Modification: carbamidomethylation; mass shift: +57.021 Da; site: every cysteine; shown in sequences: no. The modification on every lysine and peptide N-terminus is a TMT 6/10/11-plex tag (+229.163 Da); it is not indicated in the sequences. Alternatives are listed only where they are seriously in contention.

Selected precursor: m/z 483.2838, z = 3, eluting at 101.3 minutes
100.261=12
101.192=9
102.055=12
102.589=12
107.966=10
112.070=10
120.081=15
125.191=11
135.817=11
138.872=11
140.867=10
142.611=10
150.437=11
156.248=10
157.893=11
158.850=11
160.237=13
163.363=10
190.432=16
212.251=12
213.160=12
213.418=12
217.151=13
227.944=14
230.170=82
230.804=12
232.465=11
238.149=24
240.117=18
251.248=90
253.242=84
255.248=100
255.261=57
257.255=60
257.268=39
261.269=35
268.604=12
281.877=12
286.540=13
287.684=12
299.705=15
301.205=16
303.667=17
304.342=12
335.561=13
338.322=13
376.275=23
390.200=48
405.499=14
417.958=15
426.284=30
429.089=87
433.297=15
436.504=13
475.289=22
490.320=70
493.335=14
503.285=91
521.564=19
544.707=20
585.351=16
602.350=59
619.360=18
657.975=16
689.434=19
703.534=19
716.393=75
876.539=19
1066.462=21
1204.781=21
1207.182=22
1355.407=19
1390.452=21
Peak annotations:
| m/z | ion |
|---|---|
| 376.275 | y1 |
| 433.297 | y2 |
| 217.151 | y2(2+) |
| 490.320 | y3 |
| 619.360 | y4 |
| 390.200 | b1 |
| 503.285 | b2 |
| 602.350 | b3 |
| 716.393 | b4 |
| 475.289 | a2 |
| 102.055 | imm(E) |
| 230.170 | intact tag |
First choice: CIVNLEGGK [99%]
Calculated monoisotopic mass: 1446.8270 Da; Mass error: +1.8 ppm; Intensity explained: 29%; Backbone bonds with an ion: 8 of 8; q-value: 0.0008; Protein match: Fatty acid-binding protein, liver-type (A0A3Q2GN34); Location: 81-89; Taxon: Cyprinodon variegatus; Order not shown by the fragments: none

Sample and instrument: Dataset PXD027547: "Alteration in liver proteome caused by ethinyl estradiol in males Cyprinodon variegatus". The sample was sourced from Cyprinodon variegatus. Protease used: trypsin. The instrument used was LTQ Orbitrap Elite.